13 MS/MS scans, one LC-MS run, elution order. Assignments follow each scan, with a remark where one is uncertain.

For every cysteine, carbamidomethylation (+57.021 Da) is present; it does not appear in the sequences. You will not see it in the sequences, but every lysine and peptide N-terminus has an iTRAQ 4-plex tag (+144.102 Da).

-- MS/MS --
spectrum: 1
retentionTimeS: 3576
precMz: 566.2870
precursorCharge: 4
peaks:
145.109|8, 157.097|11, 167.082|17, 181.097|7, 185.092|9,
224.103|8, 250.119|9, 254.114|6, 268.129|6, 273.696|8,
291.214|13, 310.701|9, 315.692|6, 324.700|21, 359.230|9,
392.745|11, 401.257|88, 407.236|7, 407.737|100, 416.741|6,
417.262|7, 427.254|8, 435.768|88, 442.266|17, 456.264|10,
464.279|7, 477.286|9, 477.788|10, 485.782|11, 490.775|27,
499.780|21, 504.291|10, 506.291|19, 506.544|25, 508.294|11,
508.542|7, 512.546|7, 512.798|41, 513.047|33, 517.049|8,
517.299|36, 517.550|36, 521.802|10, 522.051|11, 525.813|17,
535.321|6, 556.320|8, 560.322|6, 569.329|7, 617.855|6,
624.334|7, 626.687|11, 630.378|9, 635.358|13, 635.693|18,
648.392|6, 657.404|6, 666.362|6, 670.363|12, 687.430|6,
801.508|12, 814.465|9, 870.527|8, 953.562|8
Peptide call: SGKSPS[Phospho]PSPTS[Phospho]PGSLRK, 0.80; SGKSPSPS[Phospho]PTS[Phospho]PGSLRK, 0.05; something unlisted, 0.15
Identified fragments, taking the likeliest candidate: 291.214 y1, 801.508 y6, 401.257 y6++, 648.392 b4, 324.700 b4++, 687.430 y5-NH3, 392.745 y6-NH3++, 870.527 y7-H3PO4, 435.768 y7-H3PO4++, 630.378 b4-H2O, 315.692 b4-H2O++, 814.465 b6-H3PO4, 407.737 b6-H3PO4++, 456.264 b7-H3PO4++, 499.780 b8-H3PO4++, 157.097 internal SP-CO, 167.082 internal SP-H2O, 185.092 internal SP, 145.109 whole tag

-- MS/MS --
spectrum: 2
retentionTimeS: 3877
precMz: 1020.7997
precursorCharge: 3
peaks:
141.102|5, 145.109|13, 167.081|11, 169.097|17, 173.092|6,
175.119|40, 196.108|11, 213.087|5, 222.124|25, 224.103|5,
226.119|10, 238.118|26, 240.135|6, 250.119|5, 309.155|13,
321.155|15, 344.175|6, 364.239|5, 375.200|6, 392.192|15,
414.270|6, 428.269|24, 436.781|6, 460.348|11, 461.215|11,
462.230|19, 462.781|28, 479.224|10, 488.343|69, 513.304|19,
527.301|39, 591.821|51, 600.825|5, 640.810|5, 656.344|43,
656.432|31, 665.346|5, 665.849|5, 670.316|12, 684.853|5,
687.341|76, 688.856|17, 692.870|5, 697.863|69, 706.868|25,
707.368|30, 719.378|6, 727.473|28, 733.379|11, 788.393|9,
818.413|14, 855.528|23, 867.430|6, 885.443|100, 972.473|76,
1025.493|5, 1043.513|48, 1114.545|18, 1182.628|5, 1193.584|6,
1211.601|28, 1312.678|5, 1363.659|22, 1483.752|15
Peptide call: AKPAAQS[Phospho]EEETATS[Phospho]PAASPTPQSAER, 0.95
Identified fragments: 175.119 y1, 375.200 y3, 462.230 y4, 687.341 y6, 344.175 y6++, 788.393 y7, 885.443 y8, 972.473 y9, 1043.513 y10, 1114.545 y11, 1211.601 y12, 488.343 b2, 656.432 b4, 727.473 b5, 364.239 b5++, 855.528 b6, 428.269 b6++, 640.810 b9++, 670.316 y6-NH3, 867.430 y8-H2O, 1025.493 y10-H2O, 1193.584 y12-H2O, 462.781 b7-H3PO4++, 527.301 b8-H3PO4++, 1182.628 b9-H3PO4, 591.821 b9-H3PO4++, 656.344 b10-H3PO4++, 706.868 b11-H3PO4++, 1483.752 b12-H3PO4, 460.348 a2, 141.102 internal PA-CO, 169.097 internal PA, 173.092 internal TA, 226.119 internal PQ, 240.135 internal PAA, 145.109 whole tag, 707.368 b11-H3PO4++ M+1

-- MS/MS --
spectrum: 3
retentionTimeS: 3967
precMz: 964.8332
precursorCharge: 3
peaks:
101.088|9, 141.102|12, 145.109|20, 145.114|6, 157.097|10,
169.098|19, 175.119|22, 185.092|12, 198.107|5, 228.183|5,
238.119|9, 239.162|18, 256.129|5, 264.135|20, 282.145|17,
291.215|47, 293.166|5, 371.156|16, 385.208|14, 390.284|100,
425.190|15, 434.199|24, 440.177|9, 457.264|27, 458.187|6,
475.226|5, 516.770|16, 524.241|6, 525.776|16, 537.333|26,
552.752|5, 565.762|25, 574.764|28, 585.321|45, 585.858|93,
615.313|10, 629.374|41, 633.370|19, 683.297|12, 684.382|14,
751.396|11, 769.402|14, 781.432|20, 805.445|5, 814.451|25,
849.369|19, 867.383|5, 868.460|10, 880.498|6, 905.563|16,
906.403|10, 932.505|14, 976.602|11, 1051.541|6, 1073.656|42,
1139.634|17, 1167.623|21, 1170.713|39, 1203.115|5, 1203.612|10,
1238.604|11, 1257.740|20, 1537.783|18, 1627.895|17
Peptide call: RSS[Phospho]QPSPTTVPASDSPPAKQDVK, 0.50; RS[Phospho]SQPSPTTVPASDSPPAKQDVK, 0.45
Identified fragments, taking the likeliest candidate: 291.215 y1, 390.284 y2, 633.370 y4, 905.563 y5, 976.602 y6, 1073.656 y7, 537.333 y7++, 1170.713 y8, 585.858 y8++, 1257.740 y9, 629.374 y9++, 1627.895 y13, 814.451 y13++, 683.297 b4, 867.383 b6, 434.199 b6++, 805.445 y13-H2O++, 457.264 b3-H3PO4, 585.321 b4-H3PO4, 293.166 b4-H3PO4++, 769.402 b6-H3PO4, 849.369 b6-H2O, 385.208 b6-H3PO4++, 425.190 b6-H2O++, 524.241 b8-H2O++, 574.764 b9-H2O++, 1167.623 b10-H3PO4, 1537.783 b14-H3PO4, 1203.115 b21-H3PO4++, 141.102 internal PA-CO, 157.097 internal PS-CO, 169.098 internal PA, 185.092 internal PS, 238.119 internal PAS-H2O, 256.129 internal PAS, 264.135 internal PSP-H2O, 282.145 internal PSP, 371.156 internal PASD, 458.187 internal PASDS, 684.382 internal PAKQD, 781.432 internal PPAKQD, 145.109 whole tag, 1203.612 b21-H3PO4++ M+1

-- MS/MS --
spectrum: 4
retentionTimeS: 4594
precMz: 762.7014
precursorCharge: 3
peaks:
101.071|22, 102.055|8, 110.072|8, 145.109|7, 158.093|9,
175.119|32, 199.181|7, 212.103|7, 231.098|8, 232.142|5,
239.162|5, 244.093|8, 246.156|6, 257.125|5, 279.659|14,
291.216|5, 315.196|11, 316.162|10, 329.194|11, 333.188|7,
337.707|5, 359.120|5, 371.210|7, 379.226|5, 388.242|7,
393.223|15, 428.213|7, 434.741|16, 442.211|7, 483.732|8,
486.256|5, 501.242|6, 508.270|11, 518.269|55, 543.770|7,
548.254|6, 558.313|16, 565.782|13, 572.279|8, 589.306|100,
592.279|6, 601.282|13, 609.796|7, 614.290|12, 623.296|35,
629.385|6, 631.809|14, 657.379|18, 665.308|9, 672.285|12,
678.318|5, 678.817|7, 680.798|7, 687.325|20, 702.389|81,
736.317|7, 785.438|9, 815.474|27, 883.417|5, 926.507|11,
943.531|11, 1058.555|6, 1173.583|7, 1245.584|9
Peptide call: SRTS[Phospho]VQTEDDQLIAGQSAR, 0.75; SRT[Phospho]SVQTEDDQLIAGQSAR, 0.25
Identified fragments, taking the likeliest candidate: 175.119 y1, 246.156 y2, 333.188 y3, 518.269 y5, 589.306 y6, 702.389 y7, 815.474 y8, 943.531 y9, 1058.555 y10, 1173.583 y11, 232.142 b1, 388.242 b2, 883.417 b6, 442.211 b6++, 672.285 b10++, 736.317 b11++, 158.093 y1-NH3, 316.162 y3-NH3, 501.242 y5-NH3, 572.279 y6-NH3, 926.507 y9-NH3, 558.313 b4-H3PO4, 279.659 b4-H3PO4++, 657.379 b5-H3PO4, 329.194 b5-H3PO4++, 785.438 b6-H3PO4, 393.223 b6-H3PO4++, 483.732 b7-H2O++, 508.270 b8-H3PO4++, 548.254 b8-H2O++, 565.782 b9-H3PO4++, 1245.584 b10-H3PO4, 623.296 b10-H3PO4++, 687.325 b11-H3PO4++, 231.098 internal TE, 244.093 internal DQ, 257.125 internal AGQ, 359.120 internal DDQ, 101.071 Imm-Q, 102.055 Imm-E, 145.109 whole tag

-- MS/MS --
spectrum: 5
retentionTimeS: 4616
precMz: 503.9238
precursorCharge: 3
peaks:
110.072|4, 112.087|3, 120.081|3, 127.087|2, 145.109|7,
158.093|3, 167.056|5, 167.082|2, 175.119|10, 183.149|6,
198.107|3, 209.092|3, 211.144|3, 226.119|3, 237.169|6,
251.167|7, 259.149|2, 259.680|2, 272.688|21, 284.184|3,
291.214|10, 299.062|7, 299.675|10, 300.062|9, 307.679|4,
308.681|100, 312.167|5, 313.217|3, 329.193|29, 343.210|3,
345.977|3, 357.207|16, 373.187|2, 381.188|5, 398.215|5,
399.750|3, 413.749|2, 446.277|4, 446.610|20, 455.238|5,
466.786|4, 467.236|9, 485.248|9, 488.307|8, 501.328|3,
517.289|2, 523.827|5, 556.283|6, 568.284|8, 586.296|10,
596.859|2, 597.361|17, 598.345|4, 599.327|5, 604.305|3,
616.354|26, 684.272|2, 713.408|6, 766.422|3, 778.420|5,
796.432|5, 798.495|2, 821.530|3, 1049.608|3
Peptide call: RISDPLTSS[Phospho]PGR, 0.95
Identified fragments: 175.119 y1, 329.193 y3, 684.272 y6, 501.328 b3, 251.167 b3++, 616.354 b4, 308.681 b4++, 713.408 b5, 357.207 b5++, 413.749 b6++, 158.093 y1-NH3, 312.167 y3-NH3, 398.215 y4-H3PO4, 485.248 y5-H3PO4, 586.296 y6-H3PO4, 796.432 y8-H3PO4, 598.345 b4-H2O, 599.327 b4-NH3, 299.675 b4-H2O++, 183.149 internal PL-CO, 211.144 internal PL, 112.087 Imm-R-NH3, 145.109 whole tag

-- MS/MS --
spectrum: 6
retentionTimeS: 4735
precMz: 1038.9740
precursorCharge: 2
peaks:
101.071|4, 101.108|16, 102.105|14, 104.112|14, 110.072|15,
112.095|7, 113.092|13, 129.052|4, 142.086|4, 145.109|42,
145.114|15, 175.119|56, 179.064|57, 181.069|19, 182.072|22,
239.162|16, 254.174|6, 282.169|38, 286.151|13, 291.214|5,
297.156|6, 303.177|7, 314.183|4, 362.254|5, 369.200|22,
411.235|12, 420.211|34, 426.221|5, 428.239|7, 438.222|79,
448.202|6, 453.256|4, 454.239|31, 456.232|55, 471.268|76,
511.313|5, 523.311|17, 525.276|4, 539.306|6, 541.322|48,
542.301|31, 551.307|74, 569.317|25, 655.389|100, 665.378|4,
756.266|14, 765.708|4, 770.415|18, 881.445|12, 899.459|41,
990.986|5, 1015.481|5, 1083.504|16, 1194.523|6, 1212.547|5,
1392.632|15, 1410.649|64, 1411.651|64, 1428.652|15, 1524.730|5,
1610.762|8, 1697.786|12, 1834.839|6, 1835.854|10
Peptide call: HSSLPTES[Phospho]DEDIAPAQR, 0.95
Identified fragments: 175.119 y1, 303.177 y2, 471.268 y4, 542.301 y5, 655.389 y6, 770.415 y7, 899.459 y8, 282.169 b1, 369.200 b2, 456.232 b3, 569.317 b4, 286.151 y2-NH3, 453.256 y4-H2O, 454.239 y4-NH3, 525.276 y5-NH3, 881.445 y8-H2O, 1083.504 y10-H3PO4, 1212.547 y11-H3PO4, 1410.649 y13-H3PO4, 1610.762 y15-H3PO4, 1697.786 y16-H3PO4, 438.222 b3-H2O, 551.307 b4-H2O, 254.174 a1, 428.239 a3, 541.322 a4, 297.156 internal PAQ, 101.071 Imm-Q, 110.072 Imm-H, 145.109 whole tag, 1411.651 y13-H3PO4 M+1

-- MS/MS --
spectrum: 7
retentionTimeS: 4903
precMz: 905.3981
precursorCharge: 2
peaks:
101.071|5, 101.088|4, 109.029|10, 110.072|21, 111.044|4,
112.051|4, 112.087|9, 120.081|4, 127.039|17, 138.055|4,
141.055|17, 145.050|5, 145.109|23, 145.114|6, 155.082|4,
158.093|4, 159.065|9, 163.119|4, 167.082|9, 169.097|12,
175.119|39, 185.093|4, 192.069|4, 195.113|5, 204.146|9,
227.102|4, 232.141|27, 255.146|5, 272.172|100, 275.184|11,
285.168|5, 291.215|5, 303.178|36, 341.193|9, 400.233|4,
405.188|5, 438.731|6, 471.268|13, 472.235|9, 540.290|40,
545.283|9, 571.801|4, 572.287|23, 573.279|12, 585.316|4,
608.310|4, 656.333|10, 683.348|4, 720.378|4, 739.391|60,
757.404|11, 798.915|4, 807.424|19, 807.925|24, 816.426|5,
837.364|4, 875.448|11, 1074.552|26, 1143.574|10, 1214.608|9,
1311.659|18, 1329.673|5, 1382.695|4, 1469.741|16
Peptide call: SAPAS[Phospho]PTHPGLMS[Phospho]PR, 0.99
Identified fragments: 175.119 y1, 272.172 y2, 837.364 y7, 232.141 b1, 303.178 b2, 400.233 b3, 471.268 b4, 158.093 y1-NH3, 255.146 y2-NH3, 341.193 y3-H3PO4, 472.235 y4-H3PO4, 585.316 y5-H3PO4, 739.391 y7-H3PO4, 438.731 y8-H3PO4++, 1074.552 y10-H3PO4, 285.168 b2-H2O, 540.290 b5-H3PO4, 875.448 b8-H3PO4, 204.146 a1, 275.184 a2, 155.082 internal PG, 169.097 internal AP, 110.072 Imm-H, 112.087 Imm-R-NH3, 145.109 whole tag

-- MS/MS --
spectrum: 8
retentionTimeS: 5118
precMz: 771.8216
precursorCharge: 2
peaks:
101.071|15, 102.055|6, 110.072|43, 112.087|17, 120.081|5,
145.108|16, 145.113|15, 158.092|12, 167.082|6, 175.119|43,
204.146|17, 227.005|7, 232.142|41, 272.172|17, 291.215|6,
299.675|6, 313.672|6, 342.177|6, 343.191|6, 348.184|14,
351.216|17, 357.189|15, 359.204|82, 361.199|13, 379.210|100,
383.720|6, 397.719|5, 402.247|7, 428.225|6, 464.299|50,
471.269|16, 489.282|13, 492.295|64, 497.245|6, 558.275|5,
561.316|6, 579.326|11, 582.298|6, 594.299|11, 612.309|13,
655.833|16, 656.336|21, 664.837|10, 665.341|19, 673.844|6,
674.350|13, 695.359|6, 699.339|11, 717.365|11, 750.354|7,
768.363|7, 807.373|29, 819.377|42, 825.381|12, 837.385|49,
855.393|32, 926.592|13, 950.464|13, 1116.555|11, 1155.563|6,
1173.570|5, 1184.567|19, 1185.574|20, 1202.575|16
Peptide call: SFISS[Phospho]SPSS[Phospho]PSR, 0.60; SFISSS[Phospho]PSS[Phospho]PSR, 0.30
Identified fragments, taking the likeliest candidate: 175.119 y1, 359.204 y3, 232.142 b1, 379.210 b2, 492.295 b3, 579.326 b4, 158.092 y1-NH3, 342.177 y3-NH3, 428.225 y4-H3PO4, 612.309 y6-H3PO4, 699.339 y7-H3PO4, 361.199 b2-H2O, 561.316 b4-H2O, 204.146 a1, 351.216 a2, 464.299 a3, 112.087 Imm-R-NH3, 120.081 Imm-F, 145.108 whole tag

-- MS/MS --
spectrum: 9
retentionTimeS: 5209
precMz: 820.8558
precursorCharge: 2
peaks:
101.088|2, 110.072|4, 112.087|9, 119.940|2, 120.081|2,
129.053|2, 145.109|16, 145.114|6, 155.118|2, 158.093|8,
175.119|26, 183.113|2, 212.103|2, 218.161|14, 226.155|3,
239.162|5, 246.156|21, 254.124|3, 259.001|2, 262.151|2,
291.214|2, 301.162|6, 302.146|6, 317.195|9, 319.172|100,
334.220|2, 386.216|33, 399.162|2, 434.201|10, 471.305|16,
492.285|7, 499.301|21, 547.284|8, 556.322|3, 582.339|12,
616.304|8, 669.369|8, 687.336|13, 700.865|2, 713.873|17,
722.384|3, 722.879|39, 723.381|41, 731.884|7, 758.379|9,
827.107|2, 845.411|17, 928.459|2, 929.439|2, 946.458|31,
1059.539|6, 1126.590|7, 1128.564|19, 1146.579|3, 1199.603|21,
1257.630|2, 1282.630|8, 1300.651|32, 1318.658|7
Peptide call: TAS[Phospho]LTSAAS[Phospho]IDGSR, 0.98
Identified fragments: 175.119 y1, 262.151 y2, 319.172 y3, 434.201 y4, 547.284 y5, 246.156 b1, 317.195 b2, 158.093 y1-NH3, 301.162 y3-H2O, 302.146 y3-NH3, 616.304 y6-H3PO4, 687.336 y7-H3PO4, 758.379 y8-H3PO4, 845.411 y9-H3PO4, 946.458 y10-H3PO4, 1059.539 y11-H3PO4, 386.216 b3-H3PO4, 499.301 b4-H3PO4, 218.161 a1, 112.087 Imm-R-NH3, 145.109 whole tag

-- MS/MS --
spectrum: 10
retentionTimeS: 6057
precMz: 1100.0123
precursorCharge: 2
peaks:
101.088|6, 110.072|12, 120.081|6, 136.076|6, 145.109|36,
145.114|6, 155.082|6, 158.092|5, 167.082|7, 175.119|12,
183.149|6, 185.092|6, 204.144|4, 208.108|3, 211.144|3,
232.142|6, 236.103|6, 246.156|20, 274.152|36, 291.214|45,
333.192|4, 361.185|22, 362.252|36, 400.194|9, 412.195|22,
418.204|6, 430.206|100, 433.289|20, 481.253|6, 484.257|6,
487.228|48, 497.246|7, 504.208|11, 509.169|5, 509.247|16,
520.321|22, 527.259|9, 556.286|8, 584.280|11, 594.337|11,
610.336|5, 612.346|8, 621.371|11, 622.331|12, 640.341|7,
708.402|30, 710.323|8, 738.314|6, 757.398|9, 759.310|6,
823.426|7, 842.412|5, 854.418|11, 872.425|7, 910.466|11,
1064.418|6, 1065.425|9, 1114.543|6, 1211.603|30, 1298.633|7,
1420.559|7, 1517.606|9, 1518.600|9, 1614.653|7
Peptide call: ESS[Phospho]PLYSPGFSDSTSAAK, 0.99
Identified fragments: 291.214 y1, 362.252 y2, 433.289 y3, 520.321 y4, 621.371 y5, 708.402 y6, 823.426 y7, 910.466 y8, 1114.543 y10, 1211.603 y11, 1298.633 y12, 274.152 b1, 361.185 b2, 738.314 b5, 430.206 b3-H3PO4, 527.259 b4-H3PO4, 640.341 b5-H3PO4, 246.156 a1, 333.192 a2, 710.323 a5, 155.082 internal PG, 167.082 internal SP-H2O, 183.149 internal PL-CO, 185.092 internal SP, 211.144 internal PL, 504.208 internal PGFSD, 120.081 Imm-F, 136.076 Imm-Y, 145.109 whole tag

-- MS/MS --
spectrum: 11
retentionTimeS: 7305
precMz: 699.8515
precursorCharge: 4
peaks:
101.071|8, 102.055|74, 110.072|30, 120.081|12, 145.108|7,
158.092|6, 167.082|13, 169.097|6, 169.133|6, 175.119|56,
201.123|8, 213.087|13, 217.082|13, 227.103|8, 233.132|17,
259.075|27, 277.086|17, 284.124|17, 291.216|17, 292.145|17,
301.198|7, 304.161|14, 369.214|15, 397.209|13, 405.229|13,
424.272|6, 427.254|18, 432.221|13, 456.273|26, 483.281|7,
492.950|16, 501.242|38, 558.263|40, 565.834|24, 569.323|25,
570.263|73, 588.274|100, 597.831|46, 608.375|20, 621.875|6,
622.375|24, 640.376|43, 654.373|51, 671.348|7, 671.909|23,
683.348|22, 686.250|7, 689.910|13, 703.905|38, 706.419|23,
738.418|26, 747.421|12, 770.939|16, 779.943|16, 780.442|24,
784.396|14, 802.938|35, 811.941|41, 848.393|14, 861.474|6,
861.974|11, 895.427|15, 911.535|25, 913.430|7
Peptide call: M[Oxidation]LPKHPEGIVSEVEM[Oxidation]LSS[Phospho]QER, 0.85; something unlisted, 0.15
Identified fragments: 175.119 y1, 304.161 y2, 432.221 y3, 686.250 y5, 292.145 b1, 405.229 b2, 911.535 b5, 456.273 b5++, 569.323 b7++, 597.831 b8++, 654.373 b9++, 703.905 b10++, 747.421 b11++, 811.941 b12++, 861.474 b13++, 158.092 y1-NH3, 501.242 y4-H3PO4, 588.274 y5-H3PO4, 848.393 y7-H3PO4, 738.418 b11-H2O++, 802.938 b12-H2O++, 201.123 internal LS, 217.082 internal SE, 227.103 internal PE, 259.075 internal EM[Oxidation]-H2O, 277.086 internal EM[Oxidation], 284.124 internal PEG, 397.209 internal PEGI, 101.071 Imm-Q, 102.055 Imm-E, 110.072 Imm-H, 145.108 whole tag, 861.974 b13++ M+1

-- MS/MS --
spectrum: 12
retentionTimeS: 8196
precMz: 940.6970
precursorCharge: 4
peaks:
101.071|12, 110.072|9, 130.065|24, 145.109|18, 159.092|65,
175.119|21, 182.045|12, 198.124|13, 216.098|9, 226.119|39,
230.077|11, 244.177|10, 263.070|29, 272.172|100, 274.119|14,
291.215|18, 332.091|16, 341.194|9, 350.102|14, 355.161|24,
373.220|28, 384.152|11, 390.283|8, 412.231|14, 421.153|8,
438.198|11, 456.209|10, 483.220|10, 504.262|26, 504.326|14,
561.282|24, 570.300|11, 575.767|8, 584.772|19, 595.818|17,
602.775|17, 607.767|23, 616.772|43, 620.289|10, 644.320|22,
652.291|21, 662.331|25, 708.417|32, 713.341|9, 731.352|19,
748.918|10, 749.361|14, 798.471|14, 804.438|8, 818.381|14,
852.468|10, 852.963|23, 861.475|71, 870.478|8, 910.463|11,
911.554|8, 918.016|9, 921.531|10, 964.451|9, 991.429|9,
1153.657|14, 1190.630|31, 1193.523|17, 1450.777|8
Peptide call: VEMGTSSQNDVDM[Oxidation]SWIPQETLNQINKAS[Phospho]PR, 0.98
Identified fragments: 175.119 y1, 272.172 y2, 910.463 y14++, 244.177 b1, 373.220 b2, 504.262 b3, 561.282 b4, 662.331 b5, 749.361 b6, 964.451 b8, 1193.523 b10, 341.194 y3-H3PO4, 412.231 y4-H3PO4, 798.471 y6-H3PO4, 911.554 y7-H3PO4, 1153.657 y9-H3PO4, 748.918 y12-H3PO4++, 861.475 y14-H3PO4++, 918.016 y15-H3PO4++, 644.320 b5-H2O, 731.352 b6-H2O, 818.381 b7-H2O, 198.124 internal PQ-CO, 216.098 internal SQ, 226.119 internal PQ, 230.077 internal ND, 263.070 internal DM[Oxidation], 274.119 internal SW, 332.091 internal DM[Oxidation]S-H2O, 350.102 internal DM[Oxidation]S, 355.161 internal PQE, 421.153 internal M[Oxidation]SW, 456.209 internal PQET, 101.071 Imm-Q, 159.092 Imm-W, 145.109 whole tag

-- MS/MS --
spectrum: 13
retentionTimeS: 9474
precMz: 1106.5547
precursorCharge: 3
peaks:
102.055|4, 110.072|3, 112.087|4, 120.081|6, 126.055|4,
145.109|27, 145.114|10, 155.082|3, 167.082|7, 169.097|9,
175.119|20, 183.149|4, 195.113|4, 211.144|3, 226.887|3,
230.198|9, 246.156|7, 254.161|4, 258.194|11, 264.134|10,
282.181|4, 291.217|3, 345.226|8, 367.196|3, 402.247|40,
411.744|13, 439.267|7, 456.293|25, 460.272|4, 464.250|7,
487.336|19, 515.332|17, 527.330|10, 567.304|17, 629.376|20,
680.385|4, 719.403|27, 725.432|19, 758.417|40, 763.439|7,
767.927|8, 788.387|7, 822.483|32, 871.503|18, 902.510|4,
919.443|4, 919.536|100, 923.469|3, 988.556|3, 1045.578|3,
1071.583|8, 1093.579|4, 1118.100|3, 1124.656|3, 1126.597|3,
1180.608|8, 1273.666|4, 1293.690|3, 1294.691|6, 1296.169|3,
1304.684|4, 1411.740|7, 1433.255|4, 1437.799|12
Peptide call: LSGINEIPRPFS[Phospho]PPVTSNTS[Phospho]PPPTAPLAR, 0.85; LSGINEIPRPFS[Phospho]PPVTS[Phospho]NTSPPPTAPLAR, 0.05
Identified fragments, taking the likeliest candidate: 175.119 y1, 246.156 y2, 456.293 y4, 527.330 y5, 725.432 y7, 822.483 y8, 411.744 y8++, 919.536 y9, 460.272 y9++, 258.194 b1, 345.226 b2, 402.247 b3, 515.332 b4, 629.376 b5, 758.417 b6, 871.503 b7, 1124.656 b9, 439.267 y4-NH3, 902.510 y9-NH3, 988.556 y10-H3PO4, 1437.799 b12-H3PO4, 719.403 b12-H3PO4++, 767.927 b13-H3PO4++, 230.198 a1, 487.336 a4, 169.097 internal AP, 183.149 internal IP-CO, 195.113 internal PP, 211.144 internal IP, 254.161 internal PR, 282.181 internal APL, 367.196 internal PPTA, 464.250 internal PPPTA, 102.055 Imm-E, 112.087 Imm-R-NH3, 120.081 Imm-F, 145.109 whole tag

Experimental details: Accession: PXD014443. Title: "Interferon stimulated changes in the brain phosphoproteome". Species sampled: Mus musculus. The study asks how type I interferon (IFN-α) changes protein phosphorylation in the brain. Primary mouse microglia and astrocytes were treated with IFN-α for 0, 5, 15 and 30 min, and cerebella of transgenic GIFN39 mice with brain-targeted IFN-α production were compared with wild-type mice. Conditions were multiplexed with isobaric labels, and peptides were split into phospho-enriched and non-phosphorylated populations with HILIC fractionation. Digestion enzyme: trypsin. Instrument = Q Exactive.